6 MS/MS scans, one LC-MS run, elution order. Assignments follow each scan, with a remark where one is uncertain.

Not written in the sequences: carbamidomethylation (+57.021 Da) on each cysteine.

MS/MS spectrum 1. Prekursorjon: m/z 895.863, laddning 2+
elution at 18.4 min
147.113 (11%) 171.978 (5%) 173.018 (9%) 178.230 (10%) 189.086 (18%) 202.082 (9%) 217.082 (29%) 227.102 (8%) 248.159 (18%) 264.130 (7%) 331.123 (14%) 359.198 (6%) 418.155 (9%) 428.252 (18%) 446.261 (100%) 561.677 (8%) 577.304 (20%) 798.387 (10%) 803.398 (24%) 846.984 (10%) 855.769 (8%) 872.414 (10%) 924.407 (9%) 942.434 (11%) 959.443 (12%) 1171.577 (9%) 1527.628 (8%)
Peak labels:
mz,ion
147.113,y(1) +K
248.159,y(2) +T
446.261,y(4) +PT
577.304,y(5) +M
803.398,y(7) +PE
217.082,b(2) +SE
331.123,b(3) +N
418.155,b(4) +S
428.252,y(4)-H2O
872.414,y(8)-H3PO4
959.443,y(9)-H3PO4
189.086,a(2)
202.082,internal NS
227.102,internal PE
Possible peptides: {"SENSSTQSS(+79.97)PEMPTTK": "very likely"}
Chemical formula: C67H112N19O34PS | Monoisotopic mass: 1789.7077 Da

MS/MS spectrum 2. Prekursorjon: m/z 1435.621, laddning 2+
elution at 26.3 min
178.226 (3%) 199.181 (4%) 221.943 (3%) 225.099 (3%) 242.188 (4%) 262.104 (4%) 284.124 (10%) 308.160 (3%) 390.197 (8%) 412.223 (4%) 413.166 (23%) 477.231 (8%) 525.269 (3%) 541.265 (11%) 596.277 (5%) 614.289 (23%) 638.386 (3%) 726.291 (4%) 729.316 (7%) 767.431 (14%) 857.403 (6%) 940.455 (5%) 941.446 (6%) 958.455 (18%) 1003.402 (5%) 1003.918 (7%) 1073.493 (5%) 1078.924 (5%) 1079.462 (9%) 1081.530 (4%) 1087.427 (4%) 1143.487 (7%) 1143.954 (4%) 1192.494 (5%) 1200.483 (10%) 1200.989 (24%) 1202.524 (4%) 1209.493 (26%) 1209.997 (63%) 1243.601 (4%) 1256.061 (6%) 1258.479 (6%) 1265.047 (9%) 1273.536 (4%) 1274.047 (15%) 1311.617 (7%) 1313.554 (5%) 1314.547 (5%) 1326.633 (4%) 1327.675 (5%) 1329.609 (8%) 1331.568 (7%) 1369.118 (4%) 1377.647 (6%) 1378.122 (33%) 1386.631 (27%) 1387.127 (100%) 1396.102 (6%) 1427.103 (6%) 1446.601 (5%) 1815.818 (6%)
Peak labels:
mz,ion
262.104,y(2) +QD
390.197,y(3) +K
477.231,y(4) +S
614.289,y(5) +H
729.316,y(6) +D
857.403,y(7) +K
958.455,y(8) +T
1073.493,y(9) +D
1202.524,y(10) +E
1331.568,y(11) +E
1446.601,y(12) +D
1258.479,y(21)^2
638.386,b(6)
767.431,b(7) +E
1369.118,b(23)^2
596.277,y(5)-H2O
940.455,y(8)-H2O
941.446,y(8)-NH3
1313.554,y(11)-H2O
1314.547,y(11)-NH3
1003.402,y(17)-H3PO4^2
1209.493,y(21)-H3PO4^2
1273.536,y(22)-H3PO4^2
1143.487,b(10)-NH3
1256.061,b(22)-H3PO4^2
199.181,a(2)
1386.631,precursor-H3PO4^2
1427.103,precursor-NH3^2
284.124,internal PGE
413.166,internal PGEE
1209.997,y(21)-H3PO4^2 M+1
Possible peptides: {"LLKPGEEPS(+79.97)EYTDEEDTKDHSKQD": "toss-up", "LLKPGEEPSEYT(+79.97)DEEDTKDHSKQD": "long shot"}
Positional isomers that this scan does not fully resolve.

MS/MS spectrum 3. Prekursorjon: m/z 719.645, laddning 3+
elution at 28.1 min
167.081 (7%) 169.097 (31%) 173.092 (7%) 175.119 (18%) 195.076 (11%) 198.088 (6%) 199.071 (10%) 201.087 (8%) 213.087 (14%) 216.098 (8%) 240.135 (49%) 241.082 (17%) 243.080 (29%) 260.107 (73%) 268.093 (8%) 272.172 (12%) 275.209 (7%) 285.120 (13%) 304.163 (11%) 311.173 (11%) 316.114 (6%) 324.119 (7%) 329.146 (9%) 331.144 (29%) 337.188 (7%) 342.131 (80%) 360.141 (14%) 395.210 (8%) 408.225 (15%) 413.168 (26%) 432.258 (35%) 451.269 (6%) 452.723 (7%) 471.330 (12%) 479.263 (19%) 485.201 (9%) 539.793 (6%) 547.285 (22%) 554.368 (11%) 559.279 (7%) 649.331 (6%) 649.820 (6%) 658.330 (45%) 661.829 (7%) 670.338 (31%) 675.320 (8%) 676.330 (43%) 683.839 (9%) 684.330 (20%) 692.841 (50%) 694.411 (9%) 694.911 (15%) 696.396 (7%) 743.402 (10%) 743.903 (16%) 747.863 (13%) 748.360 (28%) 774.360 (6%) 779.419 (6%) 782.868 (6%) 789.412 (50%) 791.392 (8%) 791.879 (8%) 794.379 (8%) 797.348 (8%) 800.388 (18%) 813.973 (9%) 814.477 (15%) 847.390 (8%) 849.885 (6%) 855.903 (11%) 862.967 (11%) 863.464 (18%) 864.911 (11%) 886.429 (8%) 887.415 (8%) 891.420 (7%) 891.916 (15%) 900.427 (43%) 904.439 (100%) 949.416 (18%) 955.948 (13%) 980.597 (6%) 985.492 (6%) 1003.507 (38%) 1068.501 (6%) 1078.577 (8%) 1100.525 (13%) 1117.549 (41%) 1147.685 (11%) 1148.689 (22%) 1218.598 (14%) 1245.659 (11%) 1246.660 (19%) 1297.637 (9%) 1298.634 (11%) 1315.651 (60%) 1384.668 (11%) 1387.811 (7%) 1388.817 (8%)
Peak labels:
mz,ion
175.119,y(1) +R
304.163,y(2) +E
432.258,y(3) +K
547.285,y(4) +D
676.330,y(5) +E
789.412,y(6) +L
395.210,y(6)^2
904.439,y(7) +D
452.723,y(7)^2
1003.507,y(8) +V
1117.549,y(9) +N
559.279,y(9)^2
1218.598,y(10) +T
1315.651,y(11) +P
658.330,y(11)^2
949.416,y(16)^2
260.107,b(2) +MQ
331.144,b(3) +A
886.429,y(7)-H2O
887.415,y(7)-NH3
985.492,y(8)-H2O
1100.525,y(9)-NH3
1297.637,y(11)-H2O
1298.634,y(11)-NH3
649.331,y(11)-H2O^2
649.820,y(11)-NH3^2
1384.668,y(12)-H3PO4
692.841,y(12)-H3PO4^2
797.348,y(13)-NH3^2
800.388,y(14)-H3PO4^2
864.911,y(15)-H3PO4^2
900.427,y(16)-H3PO4^2
243.080,b(2)-NH3
173.092,internal AE-CO
198.088,internal SQ-H2O
201.087,internal AE
216.098,internal SQ
329.146,internal QAE
Possible peptides: {"MQAESQS(+79.97)PTNVDLEDKER": "near certain"}
Chemical formula: C83H138N25O38PS | Monoisotopic mass: 2155.9093 Da

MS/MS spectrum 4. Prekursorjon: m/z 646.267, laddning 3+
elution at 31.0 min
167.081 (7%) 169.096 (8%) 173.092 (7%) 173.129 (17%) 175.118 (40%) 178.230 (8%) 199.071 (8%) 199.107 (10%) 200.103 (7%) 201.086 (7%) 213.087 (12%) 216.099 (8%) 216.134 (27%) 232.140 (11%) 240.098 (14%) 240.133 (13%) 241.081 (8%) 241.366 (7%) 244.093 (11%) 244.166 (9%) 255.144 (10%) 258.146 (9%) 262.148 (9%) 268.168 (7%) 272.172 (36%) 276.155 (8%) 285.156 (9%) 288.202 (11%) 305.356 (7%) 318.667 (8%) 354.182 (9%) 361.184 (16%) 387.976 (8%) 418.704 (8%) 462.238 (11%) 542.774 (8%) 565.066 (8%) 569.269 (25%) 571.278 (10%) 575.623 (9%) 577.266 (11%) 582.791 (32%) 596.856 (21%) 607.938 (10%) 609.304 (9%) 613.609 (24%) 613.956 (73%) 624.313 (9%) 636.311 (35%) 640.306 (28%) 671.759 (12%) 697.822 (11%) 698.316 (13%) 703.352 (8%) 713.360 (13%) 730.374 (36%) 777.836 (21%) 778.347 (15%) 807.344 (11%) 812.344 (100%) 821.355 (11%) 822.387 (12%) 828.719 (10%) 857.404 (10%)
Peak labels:
mz,ion
175.118,y(1) +R
232.140,y(2) +G
361.184,y(3) +E
582.791,y(10)^2
640.306,y(11)^2 +D
697.822,y(12)^2 +D
777.836,y(13)^2 +C
216.134,b(2) +SK
812.344,y(14)-H3PO4^2
199.107,b(2)-NH3
285.156,b(3)-H3PO4
613.609,precursor-H3PO4^3
Possible peptides: {"SKS(+79.97)CDDGLNTFRDEGR": "near certain"}
Chemical formula: C73H118N25O33PS | Monoisotopic mass: 1935.7782 Da | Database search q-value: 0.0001

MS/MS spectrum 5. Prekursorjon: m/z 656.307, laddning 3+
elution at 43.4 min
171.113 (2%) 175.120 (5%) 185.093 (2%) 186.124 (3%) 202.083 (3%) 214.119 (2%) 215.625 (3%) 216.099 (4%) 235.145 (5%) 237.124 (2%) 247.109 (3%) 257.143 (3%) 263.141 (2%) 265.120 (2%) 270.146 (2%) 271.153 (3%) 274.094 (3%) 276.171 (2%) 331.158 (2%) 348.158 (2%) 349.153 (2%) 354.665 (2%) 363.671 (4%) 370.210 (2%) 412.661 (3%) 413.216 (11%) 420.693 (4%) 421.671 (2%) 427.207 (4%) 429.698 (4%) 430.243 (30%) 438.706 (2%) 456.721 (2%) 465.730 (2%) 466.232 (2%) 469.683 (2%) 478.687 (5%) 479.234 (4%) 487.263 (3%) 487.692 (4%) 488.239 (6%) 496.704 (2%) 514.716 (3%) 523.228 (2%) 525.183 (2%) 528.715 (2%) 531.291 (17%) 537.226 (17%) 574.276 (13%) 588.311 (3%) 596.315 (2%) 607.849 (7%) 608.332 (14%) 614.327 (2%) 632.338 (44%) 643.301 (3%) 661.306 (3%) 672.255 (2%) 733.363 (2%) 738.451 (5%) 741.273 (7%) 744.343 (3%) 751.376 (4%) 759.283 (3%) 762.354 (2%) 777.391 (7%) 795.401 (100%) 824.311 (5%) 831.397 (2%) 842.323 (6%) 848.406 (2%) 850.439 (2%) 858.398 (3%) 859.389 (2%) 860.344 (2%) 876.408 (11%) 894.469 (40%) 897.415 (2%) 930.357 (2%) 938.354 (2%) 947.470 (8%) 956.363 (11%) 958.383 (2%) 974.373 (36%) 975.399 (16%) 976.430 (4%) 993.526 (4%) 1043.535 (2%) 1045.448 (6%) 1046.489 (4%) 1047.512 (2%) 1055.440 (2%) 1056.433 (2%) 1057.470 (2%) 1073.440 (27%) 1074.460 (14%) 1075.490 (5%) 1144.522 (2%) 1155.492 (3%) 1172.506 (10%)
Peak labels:
mz,ion
175.120,y(1) +R
276.171,y(2) +T
430.243,y(4) +PG
215.625,y(4)^2
531.291,y(5) +T
632.338,y(6) +T
795.401,y(7) +Y
894.469,y(8) +V
271.153,b(2) +NR
525.183,b(4) +S(+79.97)S
672.255,b(5) +F
759.283,b(6) +S
974.373,b(8) +TN
487.692,b(8)^2
1073.440,b(9) +V
537.226,b(9)^2
1172.506,b(10) +V
413.216,y(4)-NH3
257.143,y(5)-H2O^2
614.327,y(6)-H2O
777.391,y(7)-H2O
427.207,b(4)-H3PO4
574.276,b(5)-H3PO4
661.306,b(6)-H3PO4
741.273,b(6)-H2O
331.158,b(6)-H3PO4^2
762.354,b(7)-H3PO4
842.323,b(7)-H2O
421.671,b(7)-H2O^2
876.408,b(8)-H3PO4
956.363,b(8)-H2O
438.706,b(8)-H3PO4^2
478.687,b(8)-H2O^2
1055.440,b(9)-H2O
488.239,b(9)-H3PO4^2
528.715,b(9)-NH3^2
1155.492,b(10)-NH3
1045.448,a(9)
1144.522,a(10)
186.124,internal NV-CO
214.119,internal NV
216.099,internal TN
235.145,internal VY-CO
237.124,internal YT-CO
247.109,internal YT-H2O
263.141,internal VY
265.120,internal YT
Possible peptides: {"NRS(+79.97)SFSTNVVYTTPGTR": "toss-up", "NRSS(+79.97)FSTNVVYTTPGTR": "long shot"}
Positional isomers that this scan does not fully resolve.

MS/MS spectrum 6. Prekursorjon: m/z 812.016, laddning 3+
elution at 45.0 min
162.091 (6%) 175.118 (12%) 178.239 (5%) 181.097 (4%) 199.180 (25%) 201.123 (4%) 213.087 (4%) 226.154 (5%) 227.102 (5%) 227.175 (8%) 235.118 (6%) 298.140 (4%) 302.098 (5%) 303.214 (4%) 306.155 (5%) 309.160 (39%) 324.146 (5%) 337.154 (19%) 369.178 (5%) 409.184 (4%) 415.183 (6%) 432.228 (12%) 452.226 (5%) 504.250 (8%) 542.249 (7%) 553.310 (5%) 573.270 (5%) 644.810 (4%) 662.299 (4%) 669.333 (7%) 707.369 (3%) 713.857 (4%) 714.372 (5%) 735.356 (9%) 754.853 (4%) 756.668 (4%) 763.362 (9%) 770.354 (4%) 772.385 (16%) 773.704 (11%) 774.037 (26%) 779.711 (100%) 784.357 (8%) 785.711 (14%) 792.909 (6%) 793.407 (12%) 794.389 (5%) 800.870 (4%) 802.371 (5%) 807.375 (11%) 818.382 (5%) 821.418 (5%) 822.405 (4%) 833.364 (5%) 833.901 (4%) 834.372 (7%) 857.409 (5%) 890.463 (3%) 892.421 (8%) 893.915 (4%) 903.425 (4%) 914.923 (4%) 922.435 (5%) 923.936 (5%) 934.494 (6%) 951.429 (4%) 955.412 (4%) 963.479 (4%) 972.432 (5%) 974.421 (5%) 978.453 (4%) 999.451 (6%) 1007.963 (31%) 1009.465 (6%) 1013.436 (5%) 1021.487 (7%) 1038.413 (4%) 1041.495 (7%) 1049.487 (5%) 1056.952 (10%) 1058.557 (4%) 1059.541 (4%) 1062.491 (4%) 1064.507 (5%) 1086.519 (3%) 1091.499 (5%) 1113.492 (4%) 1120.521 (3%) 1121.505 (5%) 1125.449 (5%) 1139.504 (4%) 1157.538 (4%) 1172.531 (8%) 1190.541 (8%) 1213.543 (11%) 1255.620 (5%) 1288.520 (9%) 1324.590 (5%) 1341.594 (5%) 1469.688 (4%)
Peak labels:
mz,ion
432.228,y(4)
833.364,y(8)
1013.436,y(19)^2
409.184,b(4)
669.333,b(6) +FL
452.226,b(8)^2 +PH
834.372,y(17)-H3PO4^2
644.810,b(13)-H2O^2
800.870,b(16)-H3PO4^2
Possible peptides: {"DGVHFLPHASSSAQS(+79.97)PCGSPGMK": "toss-up", "DGVHFLPHASSS(+79.97)AQSPCGSPGMK": "long shot", "DGVHFLPHAS(+79.97)SSAQSPCGSPGMK": "long shot", "DGVHFLPHASS(+79.97)SAQSPCGSPGMK": "long shot"}
Positional isomers that this scan does not fully resolve.

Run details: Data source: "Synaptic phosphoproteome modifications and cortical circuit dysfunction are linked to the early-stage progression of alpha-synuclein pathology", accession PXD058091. Sample organism: Mus musculus. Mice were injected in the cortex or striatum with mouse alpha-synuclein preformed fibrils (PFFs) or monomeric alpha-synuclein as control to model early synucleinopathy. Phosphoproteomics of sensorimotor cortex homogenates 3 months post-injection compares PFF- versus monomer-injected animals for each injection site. Sample details: strain: C57; material: sensorimotor cortex homogenate; treatment: alpha-synuclein preformed fibrils; time: 3 months post-injection; extract: phosphopeptide enrichment (PolyMAC). Protease for the digest: trypsin. MS2 spectra: HCD, acquired on Orbitrap Fusion Lumos.